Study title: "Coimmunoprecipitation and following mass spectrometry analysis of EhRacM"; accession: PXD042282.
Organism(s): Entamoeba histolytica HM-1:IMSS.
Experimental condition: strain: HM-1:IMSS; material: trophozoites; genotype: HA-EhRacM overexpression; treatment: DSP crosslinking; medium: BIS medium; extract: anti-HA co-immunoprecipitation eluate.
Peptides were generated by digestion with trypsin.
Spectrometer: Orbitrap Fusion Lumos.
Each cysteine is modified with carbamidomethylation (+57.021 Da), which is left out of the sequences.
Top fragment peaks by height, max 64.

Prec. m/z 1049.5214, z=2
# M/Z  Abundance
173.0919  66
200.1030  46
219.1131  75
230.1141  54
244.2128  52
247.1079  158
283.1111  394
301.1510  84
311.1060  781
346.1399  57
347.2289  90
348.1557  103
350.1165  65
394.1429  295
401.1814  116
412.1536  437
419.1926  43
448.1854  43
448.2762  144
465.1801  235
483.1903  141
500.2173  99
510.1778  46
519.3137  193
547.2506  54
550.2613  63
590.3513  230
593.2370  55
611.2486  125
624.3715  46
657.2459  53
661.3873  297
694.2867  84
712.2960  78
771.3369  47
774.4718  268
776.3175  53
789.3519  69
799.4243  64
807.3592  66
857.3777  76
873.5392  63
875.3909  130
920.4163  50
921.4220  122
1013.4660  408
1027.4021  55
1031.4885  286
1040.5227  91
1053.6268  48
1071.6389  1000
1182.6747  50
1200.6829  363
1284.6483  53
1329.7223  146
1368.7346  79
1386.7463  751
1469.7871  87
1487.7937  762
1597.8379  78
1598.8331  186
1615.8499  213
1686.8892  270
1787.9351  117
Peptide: M[Oxidation]YTAQTGEEPTVLAAATSIK
How sure: very strong, 99%
Could also be: none found
Chemical formula: C90H148N22O33S
Precursor error: -0.8 ppm
Matched intensity: 81%
Cleavages seen: 15 of 19
Source protein: proteasome endopeptidase complex (EHI_024470, C4M0I9)
Residues: 79-98
Observed mass: 2097.028 Da
Peak labels:
y3	347.2289
y4	448.2762
y5	519.3137
y6	590.3513
y7	661.3873
y8	774.4718
y9	873.5392
y11	1071.6389
y12	1200.6829
y13	1329.7223
y14	1386.7463
y15	1487.7937
y16	1615.8499
y17	1686.8892
y18	1787.9351
b2	311.1060
b3	412.1536
b4	483.1903
b5	611.2486
b6	712.2960
b9	1027.4021
y11-H2O	1053.6268
y12-H2O	1182.6747
y14-H2O	1368.7346
y15-H2O	1469.7871
y16-H2O	1597.8379
y16-NH3	1598.8331
y16-H2O++	799.4243
b2-CH4SO	247.1079
b3-CH4SO	348.1557
b3-H2O	394.1429
b4-CH4SO	419.1926
b4-H2O	465.1801
b5-CH4SO	547.2506
b5-H2O	593.2370
b6-H2O	694.2867
a2	283.1111
parent-H2O++	1040.5227
internal-TA	173.0919
internal-AQ	200.1030
internal-QT	230.1141
internal-TAQ	301.1510